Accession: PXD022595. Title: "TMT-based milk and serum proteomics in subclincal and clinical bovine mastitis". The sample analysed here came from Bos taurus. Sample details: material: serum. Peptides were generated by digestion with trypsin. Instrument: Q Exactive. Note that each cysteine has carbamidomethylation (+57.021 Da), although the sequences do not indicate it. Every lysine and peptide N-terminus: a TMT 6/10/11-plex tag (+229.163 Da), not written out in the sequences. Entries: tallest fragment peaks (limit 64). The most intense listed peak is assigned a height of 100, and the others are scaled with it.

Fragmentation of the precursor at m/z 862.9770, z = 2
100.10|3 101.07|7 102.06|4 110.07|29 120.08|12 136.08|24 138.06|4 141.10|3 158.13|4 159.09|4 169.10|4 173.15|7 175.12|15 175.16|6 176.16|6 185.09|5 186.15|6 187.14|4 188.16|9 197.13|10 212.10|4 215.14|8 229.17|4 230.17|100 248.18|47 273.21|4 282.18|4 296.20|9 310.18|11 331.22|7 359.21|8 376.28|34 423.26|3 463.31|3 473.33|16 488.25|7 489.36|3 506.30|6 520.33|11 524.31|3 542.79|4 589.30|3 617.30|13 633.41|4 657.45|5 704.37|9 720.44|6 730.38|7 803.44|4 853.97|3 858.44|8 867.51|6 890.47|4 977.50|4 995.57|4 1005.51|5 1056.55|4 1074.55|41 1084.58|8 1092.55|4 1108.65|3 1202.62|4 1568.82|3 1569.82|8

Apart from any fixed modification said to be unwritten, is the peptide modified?
None to report.

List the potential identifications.
1. EEELQFSLGSK (confidence 99%)

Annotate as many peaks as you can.
376.28 (y1+); 463.31 (y2+); 520.33 (y3+); 633.41 (y4+); 720.44 (y5+); 867.51 (y6+); 995.57 (y7+); 1108.65 (y8+); 359.21 (b1+); 488.25 (b2+); 617.30 (b3+); 730.38 (b4+); 858.44 (b5+); 1005.51 (b6+); 1092.55 (b7+); 331.22 (a1+); 589.30 (a3+); 853.97 (parent-H2O++); 101.07 (imm. Q); 102.06 (imm. E); 120.08 (imm. F); 230.17 (tag ion)

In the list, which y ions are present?
y1, y2, y3, y4, y5, y6, y7 and y8.

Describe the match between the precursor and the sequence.
Against the calculated m/z of 862.9772, the error is -0.2 ppm.

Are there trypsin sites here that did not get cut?
Count: 0.